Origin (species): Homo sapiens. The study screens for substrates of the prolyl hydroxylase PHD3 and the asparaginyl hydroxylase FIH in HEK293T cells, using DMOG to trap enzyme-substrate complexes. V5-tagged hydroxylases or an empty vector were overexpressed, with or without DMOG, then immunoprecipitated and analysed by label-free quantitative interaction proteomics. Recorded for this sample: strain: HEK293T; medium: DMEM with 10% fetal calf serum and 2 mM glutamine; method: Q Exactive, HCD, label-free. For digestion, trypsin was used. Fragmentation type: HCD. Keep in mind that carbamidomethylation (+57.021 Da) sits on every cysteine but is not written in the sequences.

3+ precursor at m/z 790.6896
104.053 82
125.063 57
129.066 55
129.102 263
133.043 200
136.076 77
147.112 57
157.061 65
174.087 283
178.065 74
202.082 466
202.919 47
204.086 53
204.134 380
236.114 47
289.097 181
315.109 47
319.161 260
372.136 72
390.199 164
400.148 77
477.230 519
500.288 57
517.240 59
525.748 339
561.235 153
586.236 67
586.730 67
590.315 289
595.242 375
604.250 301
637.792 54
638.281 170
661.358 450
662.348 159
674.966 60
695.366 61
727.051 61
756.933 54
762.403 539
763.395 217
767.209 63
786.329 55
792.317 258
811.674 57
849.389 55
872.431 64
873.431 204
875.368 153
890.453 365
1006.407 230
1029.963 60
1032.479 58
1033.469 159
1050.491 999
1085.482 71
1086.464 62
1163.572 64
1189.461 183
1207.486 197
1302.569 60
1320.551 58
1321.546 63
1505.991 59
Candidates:
* NSSEEKEAMNSICQTALSADGK (confident)
Chemical formula: C93H156N28O40S2; Calculated monoisotopic mass: 2369.0475 Da; Error: -0.2 ppm; Share of listed intensity explained: 75%; Cleavages seen: 14 of 21; Protein match: ORC ubiquitin ligase 1 (OBI1, Q5W0B1); Neutral mass: 2369.047 Da
Matched peaks: 1050.49 [y10], 762.40 [y8], 477.23 [y5], 202.08 [b2], 661.36 [y7], 204.13 [y2], 595.24 [b11-H2O++], 890.45 [y9], 525.75 [y10++], 604.25 [b11++], 590.32 [y6], 174.09 [a2], 129.10 [y1-H2O], 319.16 [y3], 1006.41 [b9], 873.43 [y9-NH3], 133.04 [C(cam) immonium], 1207.49 [b11], 1189.46 [b11-H2O], 289.10 [internal-CQ], 390.20 [y4], 1033.47 [y10-NH3], 875.37 [b8], 104.05 [M immonium], 400.15 [b4-H2O], 1163.57 [y11], 1302.57 [b12-H2O], 517.24 [y10-NH3++], 1032.48 [y10-H2O], 147.11 [y1], 786.33 [b7-H2O]